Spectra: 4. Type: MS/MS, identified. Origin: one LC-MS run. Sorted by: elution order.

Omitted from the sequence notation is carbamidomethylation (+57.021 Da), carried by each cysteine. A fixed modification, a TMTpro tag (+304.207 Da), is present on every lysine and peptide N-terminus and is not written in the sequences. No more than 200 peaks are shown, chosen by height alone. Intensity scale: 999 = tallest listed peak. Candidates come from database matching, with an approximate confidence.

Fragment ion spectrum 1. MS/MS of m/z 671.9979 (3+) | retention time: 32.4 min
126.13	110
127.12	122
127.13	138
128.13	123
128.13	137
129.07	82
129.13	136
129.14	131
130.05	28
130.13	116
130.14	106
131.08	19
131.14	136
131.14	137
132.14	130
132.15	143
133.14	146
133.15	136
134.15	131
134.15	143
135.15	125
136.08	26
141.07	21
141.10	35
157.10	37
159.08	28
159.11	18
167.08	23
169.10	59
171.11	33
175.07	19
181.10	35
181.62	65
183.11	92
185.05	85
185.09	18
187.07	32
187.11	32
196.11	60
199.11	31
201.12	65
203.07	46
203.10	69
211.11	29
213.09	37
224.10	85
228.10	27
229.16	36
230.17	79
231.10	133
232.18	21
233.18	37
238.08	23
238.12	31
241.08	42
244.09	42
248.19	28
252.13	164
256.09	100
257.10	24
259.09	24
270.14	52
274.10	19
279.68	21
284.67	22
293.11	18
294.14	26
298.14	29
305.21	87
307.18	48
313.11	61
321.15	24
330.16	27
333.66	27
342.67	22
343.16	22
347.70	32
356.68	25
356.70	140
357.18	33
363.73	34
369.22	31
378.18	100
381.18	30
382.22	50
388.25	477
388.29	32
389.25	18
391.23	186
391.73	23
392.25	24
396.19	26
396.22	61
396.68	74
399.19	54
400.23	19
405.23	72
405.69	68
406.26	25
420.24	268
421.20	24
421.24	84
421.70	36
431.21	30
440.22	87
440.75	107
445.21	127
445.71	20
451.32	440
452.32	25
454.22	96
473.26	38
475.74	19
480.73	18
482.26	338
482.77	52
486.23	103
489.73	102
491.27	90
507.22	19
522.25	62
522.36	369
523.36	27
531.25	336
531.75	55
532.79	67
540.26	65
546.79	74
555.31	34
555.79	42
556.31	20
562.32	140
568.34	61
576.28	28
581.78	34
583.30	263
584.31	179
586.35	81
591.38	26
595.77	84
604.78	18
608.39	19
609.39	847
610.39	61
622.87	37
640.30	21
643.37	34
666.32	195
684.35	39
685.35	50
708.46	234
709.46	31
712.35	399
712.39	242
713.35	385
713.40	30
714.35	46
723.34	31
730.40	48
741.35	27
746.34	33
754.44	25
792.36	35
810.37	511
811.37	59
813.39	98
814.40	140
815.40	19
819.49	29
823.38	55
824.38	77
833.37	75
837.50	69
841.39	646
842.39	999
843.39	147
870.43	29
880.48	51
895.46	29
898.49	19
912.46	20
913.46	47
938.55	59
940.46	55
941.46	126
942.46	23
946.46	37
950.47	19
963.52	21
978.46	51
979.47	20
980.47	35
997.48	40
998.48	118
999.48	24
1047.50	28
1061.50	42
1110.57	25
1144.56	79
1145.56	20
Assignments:
  451.32 y1 +K
  522.36 y2 +A
  609.39 y3 +S
  708.46 y4 +V
  837.50 y5 +E
  938.55 y6 +T
  486.23 b1 +T(ph)
  741.35 b4 +PTG
  591.38 y3-18
  819.49 y5-18
  586.35 b3-98
  643.37 b4-98
  723.34 b4-18
  810.37 b5-98
  978.46 b7-98
  713.35 a4
  666.32 parent-17^3+
  252.13 internal PAT-18
  270.14 internal PAT
  330.16 internal TEV
  399.19 internal PATE
  305.21 tag ion
  126.13 tag reporter
  127.12 tag reporter
  127.13 tag reporter
  128.13 tag reporter
  128.13 tag reporter
  129.13 tag reporter
  129.14 tag reporter
  130.13 tag reporter
  130.14 tag reporter
  131.14 tag reporter
  131.14 tag reporter
  132.14 tag reporter
  132.15 tag reporter
  133.14 tag reporter
  133.15 tag reporter
  134.15 tag reporter
  134.15 tag reporter
  135.15 tag reporter
  452.32 y1 iso1
  523.36 y2 iso1
  610.39 y3 iso1
  709.46 y4 iso1
  714.35 a4 iso1
  811.37 b5-98 iso1
  979.47 b7-98 iso1
Rank 1: T(ph)PTGS(ph)PATEVSAK, near certain

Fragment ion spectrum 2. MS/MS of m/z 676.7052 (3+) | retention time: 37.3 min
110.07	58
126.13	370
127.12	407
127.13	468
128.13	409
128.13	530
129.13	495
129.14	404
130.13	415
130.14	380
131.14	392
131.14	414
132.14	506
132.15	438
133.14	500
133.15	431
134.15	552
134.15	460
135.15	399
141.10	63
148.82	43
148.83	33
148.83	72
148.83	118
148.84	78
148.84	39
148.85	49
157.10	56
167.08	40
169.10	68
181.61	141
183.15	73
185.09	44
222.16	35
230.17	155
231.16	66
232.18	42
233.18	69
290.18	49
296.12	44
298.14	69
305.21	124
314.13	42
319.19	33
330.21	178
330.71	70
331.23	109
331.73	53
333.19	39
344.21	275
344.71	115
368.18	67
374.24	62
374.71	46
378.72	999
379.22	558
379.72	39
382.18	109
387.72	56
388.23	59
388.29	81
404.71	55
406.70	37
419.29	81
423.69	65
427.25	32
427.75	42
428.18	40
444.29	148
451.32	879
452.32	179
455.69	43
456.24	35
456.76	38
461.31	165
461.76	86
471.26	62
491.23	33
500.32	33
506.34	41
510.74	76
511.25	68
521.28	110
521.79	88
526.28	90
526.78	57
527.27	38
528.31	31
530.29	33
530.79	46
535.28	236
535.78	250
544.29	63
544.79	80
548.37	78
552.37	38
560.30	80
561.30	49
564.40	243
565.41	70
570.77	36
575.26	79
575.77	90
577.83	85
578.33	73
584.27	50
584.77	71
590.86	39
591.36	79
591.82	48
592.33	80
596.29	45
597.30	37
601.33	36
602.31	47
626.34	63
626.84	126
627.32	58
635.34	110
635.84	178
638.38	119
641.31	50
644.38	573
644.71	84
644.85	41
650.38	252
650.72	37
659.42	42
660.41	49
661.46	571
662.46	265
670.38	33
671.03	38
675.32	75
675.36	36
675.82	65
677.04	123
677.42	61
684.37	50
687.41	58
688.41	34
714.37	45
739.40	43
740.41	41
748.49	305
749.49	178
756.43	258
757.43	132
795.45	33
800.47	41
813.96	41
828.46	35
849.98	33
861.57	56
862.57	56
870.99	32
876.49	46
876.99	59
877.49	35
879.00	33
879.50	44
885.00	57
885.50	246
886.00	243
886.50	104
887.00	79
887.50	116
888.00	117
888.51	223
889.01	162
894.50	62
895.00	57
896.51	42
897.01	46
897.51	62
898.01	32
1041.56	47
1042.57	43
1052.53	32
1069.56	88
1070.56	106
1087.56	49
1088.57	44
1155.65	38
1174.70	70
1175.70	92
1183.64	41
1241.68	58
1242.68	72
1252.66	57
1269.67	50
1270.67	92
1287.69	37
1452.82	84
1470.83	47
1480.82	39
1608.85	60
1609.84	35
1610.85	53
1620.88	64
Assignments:
  451.32 y1 +K
  564.40 y2 +I
  661.46 y3 +P
  331.23 y3^2+
  748.49 y4 +S
  861.57 y5 +I
  1174.70 y8 +PSE
  461.31 b1 +R
  231.16 b1^2+
  687.41 b3 +PE
  344.21 b3^2+
  584.27 b7^2+
  670.38 b3-17
  756.43 b4-98
  378.72 b4-98^2+
  427.25 b5-98^2+
  510.74 b6-18^2+
  1069.56 b7-98
  535.28 b7-98^2+
  575.26 b7-18^2+
  591.82 b8-98^2+
  1269.67 b9-98
  635.34 b9-98^2+
  659.42 a3
  671.03 parent-17^3+
  157.10 internal PS-28
  167.08 internal PS-18
  185.09 internal PS
  296.12 internal PSE-18
  314.13 internal PSE
  305.21 tag ion
  126.13 tag reporter
  127.12 tag reporter
  127.13 tag reporter
  128.13 tag reporter
  128.13 tag reporter
  129.13 tag reporter
  129.14 tag reporter
  130.13 tag reporter
  130.14 tag reporter
  131.14 tag reporter
  131.14 tag reporter
  132.14 tag reporter
  132.15 tag reporter
  133.14 tag reporter
  133.15 tag reporter
  134.15 tag reporter
  134.15 tag reporter
  135.15 tag reporter
  331.73 y3^2+ iso1
  344.71 b3^2+ iso1
  379.22 b4-98^2+ iso1
  379.72 b4-98^2+ iso2
  452.32 y1 iso1
  511.25 b6-18^2+ iso1
  535.78 b7-98^2+ iso1
  565.41 y2 iso1
  575.77 b7-18^2+ iso1
  584.77 b7^2+ iso1
  662.46 y3 iso1
  688.41 b3 iso1
  749.49 y4 iso1
  757.43 b4-98 iso1
  862.57 y5 iso1
  1070.56 b7-98 iso1
  1175.70 y8 iso1
Rank 1: RPES(ph)PSEISPIK, near certain

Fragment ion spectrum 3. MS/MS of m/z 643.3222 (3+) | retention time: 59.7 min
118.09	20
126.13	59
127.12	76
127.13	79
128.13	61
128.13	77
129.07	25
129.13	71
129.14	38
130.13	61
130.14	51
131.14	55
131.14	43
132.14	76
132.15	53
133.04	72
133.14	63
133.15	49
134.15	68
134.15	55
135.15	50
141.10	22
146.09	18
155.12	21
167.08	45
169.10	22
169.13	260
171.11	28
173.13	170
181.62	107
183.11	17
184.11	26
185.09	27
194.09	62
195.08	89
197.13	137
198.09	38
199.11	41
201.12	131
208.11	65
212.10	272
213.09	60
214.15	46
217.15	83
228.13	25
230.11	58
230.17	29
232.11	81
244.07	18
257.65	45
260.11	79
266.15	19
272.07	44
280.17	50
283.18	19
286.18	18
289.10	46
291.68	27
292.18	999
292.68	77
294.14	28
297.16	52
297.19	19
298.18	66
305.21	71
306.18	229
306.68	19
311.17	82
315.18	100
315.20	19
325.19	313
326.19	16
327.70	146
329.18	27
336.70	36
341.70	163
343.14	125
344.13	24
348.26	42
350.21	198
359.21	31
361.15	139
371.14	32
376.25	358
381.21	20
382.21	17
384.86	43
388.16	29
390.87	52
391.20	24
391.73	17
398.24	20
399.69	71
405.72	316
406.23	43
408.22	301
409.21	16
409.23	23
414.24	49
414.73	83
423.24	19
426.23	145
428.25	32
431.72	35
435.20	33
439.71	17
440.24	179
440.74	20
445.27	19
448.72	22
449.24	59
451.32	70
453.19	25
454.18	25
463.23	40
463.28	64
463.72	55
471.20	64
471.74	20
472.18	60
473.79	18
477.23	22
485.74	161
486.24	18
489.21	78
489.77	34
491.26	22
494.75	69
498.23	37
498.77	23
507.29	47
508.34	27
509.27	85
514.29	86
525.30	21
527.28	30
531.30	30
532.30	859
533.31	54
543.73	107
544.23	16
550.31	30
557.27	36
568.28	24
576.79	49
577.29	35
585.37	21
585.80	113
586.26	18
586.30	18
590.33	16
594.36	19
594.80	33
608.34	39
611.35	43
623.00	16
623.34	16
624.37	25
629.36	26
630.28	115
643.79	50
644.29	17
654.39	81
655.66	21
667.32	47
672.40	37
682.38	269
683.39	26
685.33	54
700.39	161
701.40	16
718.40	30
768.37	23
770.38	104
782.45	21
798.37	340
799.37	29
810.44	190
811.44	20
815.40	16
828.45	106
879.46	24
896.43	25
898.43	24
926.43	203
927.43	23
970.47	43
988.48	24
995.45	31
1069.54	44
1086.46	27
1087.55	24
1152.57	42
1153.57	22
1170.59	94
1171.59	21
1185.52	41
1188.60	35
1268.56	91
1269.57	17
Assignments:
  118.09 y1 +V
  217.15 y2 +V
  376.25 b1 +A
  463.28 b2 +S
  630.28 b3 +S(ph)
  798.37 b5 +PA
  926.43 b6 +Q
  1086.46 b7 +C
  1185.52 b8 +V
  428.25 y4-18
  624.37 y6-18
  445.27 b2-18
  532.30 b3-98
  629.36 b4-98
  700.39 b5-98
  828.45 b6-98
  988.48 b7-98
  1087.55 b8-98
  1188.60 b9-98
  1268.56 b9-18
  348.26 a1
  770.38 a5
  898.43 a6
  280.17 internal VTP-18
  297.16 internal PAQ
  298.18 internal VTP
  311.17 internal VQT-18
  325.19 internal PVQ
  329.18 internal VQT
  343.14 internal CVT-18
  361.15 internal CVT
  388.16 internal QCV
  426.23 internal TPVQ
  489.21 internal QCVT
  525.30 internal PVQTV
  133.04 imm C(cam)
  305.21 tag ion
  126.13 tag reporter
  127.12 tag reporter
  127.13 tag reporter
  128.13 tag reporter
  128.13 tag reporter
  129.13 tag reporter
  129.14 tag reporter
  130.13 tag reporter
  130.14 tag reporter
  131.14 tag reporter
  131.14 tag reporter
  132.14 tag reporter
  132.15 tag reporter
  133.14 tag reporter
  133.15 tag reporter
  134.15 tag reporter
  134.15 tag reporter
  135.15 tag reporter
  326.19 internal PVQ iso1
  533.31 b3-98 iso1
  701.40 b5-98 iso1
  799.37 b5 iso1
  927.43 b6 iso1
  1269.57 b9-18 iso1
Rank 1: ASS(ph)PAQCVTPVQTVV, near certain

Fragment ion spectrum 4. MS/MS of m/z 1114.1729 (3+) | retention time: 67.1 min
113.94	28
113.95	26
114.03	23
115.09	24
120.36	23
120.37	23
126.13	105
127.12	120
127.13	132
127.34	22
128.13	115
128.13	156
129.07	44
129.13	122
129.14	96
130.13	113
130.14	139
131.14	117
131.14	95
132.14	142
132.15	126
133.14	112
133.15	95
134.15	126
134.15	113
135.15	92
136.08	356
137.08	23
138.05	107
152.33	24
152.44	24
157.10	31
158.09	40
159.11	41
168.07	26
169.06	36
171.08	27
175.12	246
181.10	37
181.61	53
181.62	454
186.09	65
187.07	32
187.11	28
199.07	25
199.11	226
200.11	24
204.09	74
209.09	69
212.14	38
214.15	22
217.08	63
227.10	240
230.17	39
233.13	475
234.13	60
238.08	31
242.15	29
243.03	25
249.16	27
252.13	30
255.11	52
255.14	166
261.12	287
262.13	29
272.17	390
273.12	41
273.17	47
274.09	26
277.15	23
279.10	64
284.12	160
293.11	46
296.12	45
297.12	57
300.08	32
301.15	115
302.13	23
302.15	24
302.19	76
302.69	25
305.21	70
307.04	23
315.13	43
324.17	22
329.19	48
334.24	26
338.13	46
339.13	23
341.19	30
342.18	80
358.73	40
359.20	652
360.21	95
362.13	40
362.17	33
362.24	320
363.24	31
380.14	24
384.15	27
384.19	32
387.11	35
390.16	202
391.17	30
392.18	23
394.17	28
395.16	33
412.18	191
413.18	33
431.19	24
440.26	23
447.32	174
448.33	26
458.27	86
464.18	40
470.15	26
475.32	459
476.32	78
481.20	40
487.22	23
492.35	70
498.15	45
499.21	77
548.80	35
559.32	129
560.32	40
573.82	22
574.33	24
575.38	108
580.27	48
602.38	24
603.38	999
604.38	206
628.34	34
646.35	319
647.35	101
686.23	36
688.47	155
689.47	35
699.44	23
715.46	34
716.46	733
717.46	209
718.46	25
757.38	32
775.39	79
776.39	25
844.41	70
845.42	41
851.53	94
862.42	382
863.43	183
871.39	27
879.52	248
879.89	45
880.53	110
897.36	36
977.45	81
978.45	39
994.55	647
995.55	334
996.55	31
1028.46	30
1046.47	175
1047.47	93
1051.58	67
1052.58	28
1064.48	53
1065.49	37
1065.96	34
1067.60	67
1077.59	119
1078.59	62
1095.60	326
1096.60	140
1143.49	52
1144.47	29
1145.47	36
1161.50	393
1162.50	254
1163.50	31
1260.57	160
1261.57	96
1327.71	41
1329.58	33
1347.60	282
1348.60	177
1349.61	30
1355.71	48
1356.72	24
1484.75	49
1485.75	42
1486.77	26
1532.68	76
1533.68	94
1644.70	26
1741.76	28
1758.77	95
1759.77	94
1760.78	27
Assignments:
  175.12 y1 +R
  272.17 y2 +P
  359.20 y3 +S
  458.27 y4 +V
  559.32 y5 +T
  646.35 y6 +S
  775.39 y7 +E
  862.42 y8 +S
  977.45 y9 +D
  362.24 b1 +G
  475.32 b2 +I
  603.38 b3 +Q
  716.46 b4 +L
  879.52 b5 +Y
  994.55 b6 +D
  1095.60 b7 +T
  1355.71 b9 +PY
  1484.75 b10 +E
  158.09 y1-17
  255.14 y2-17
  341.19 y3-18
  342.18 y3-17
  440.26 y4-18
  628.34 y6-18
  757.38 y7-18
  844.41 y8-18
  1046.47 y10-98
  1161.50 y11-98
  1260.57 y12-98
  1347.60 y13-98
  1532.68 y15-98
  1758.77 y17-98
  879.89 y17-98^2+
  699.44 b4-17
  1077.59 b7-18
  334.24 a1
  447.32 a2
  575.38 a3
  688.47 a4
  851.53 a5
  1067.60 a7
  1327.71 a9
  159.11 internal SV-28
  169.06 internal EG-18
  181.10 internal TP-18
  186.09 internal GQ
  187.07 internal EG
  187.11 internal SV
  199.07 internal DT-18
  199.11 internal TP
  209.09 internal EP-18
  214.15 internal IQ-28
  217.08 internal DT
  227.10 internal EP
  233.13 internal PY-28
  242.15 internal IQ
  249.16 internal LY-28
  255.11 internal GQS-18
  261.12 internal PY
  273.12 internal GQS
  277.15 internal LY
  279.10 internal YD
  284.12 internal PEG
  293.11 internal YE
  297.12 internal EGQ-18
  302.13 internal SVD
  315.13 internal EGQ
  362.13 internal YDT-18
  362.17 internal TPY
  380.14 internal YDT
  390.16 internal PYE
  392.18 internal LYD
  412.18 internal PEGQ
  487.22 internal PYEP
  499.21 internal PEGQS
  136.08 imm Y
  305.21 tag ion
  126.13 tag reporter
  127.12 tag reporter
  127.13 tag reporter
  128.13 tag reporter
  128.13 tag reporter
  129.13 tag reporter
  129.14 tag reporter
  130.13 tag reporter
  130.14 tag reporter
  131.14 tag reporter
  131.14 tag reporter
  132.14 tag reporter
  132.15 tag reporter
  133.14 tag reporter
  133.15 tag reporter
  134.15 tag reporter
  134.15 tag reporter
  135.15 tag reporter
  137.08 imm Y iso1
  200.11 internal TP iso1
  234.13 internal PY-28 iso1
  262.13 internal PY iso1
  273.17 y2 iso1
  360.21 y3 iso1
  363.24 b1 iso1
  391.17 internal PYE iso1
  413.18 internal PEGQ iso1
  448.33 a2 iso1
  476.32 b2 iso1
  560.32 y5 iso1
  604.38 b3 iso1
  647.35 y6 iso1
  689.47 a4 iso1
  717.46 b4 iso1
  718.46 b4 iso2
  776.39 y7 iso1
  845.42 y8-18 iso1
  863.43 y8 iso1
  880.53 b5 iso1
  978.45 y9 iso1
  995.55 b6 iso1
  996.55 b6 iso2
  1047.47 y10-98 iso1
  1078.59 b7-18 iso1
  1096.60 b7 iso1
  1162.50 y11-98 iso1
  1163.50 y11-98 iso2
  1261.57 y12-98 iso1
  1348.60 y13-98 iso1
  1349.61 y13-98 iso2
  1356.72 b9 iso1
  1485.75 b10 iso1
  1486.77 b10 iso2
  1533.68 y15-98 iso1
  1759.77 y17-98 iso1
  1760.78 y17-98 iso2
Rank 1: GIQLYDTPYEPEGQSVDS(ph)DSESTVSPR, near certain

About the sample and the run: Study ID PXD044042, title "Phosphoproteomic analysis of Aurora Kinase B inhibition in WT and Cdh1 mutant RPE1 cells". This one is from Homo sapiens. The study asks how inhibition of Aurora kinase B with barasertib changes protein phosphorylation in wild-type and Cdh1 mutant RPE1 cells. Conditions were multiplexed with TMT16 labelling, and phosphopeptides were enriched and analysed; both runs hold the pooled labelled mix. Conditions of this sample: strain: RPE1; material: cells; tmt mix: wild type and Cdh1 mutant, barasertib and untreated. The proteins were cleaved with trypsin. Spectra from Orbitrap Eclipse, fragmentation method HCD.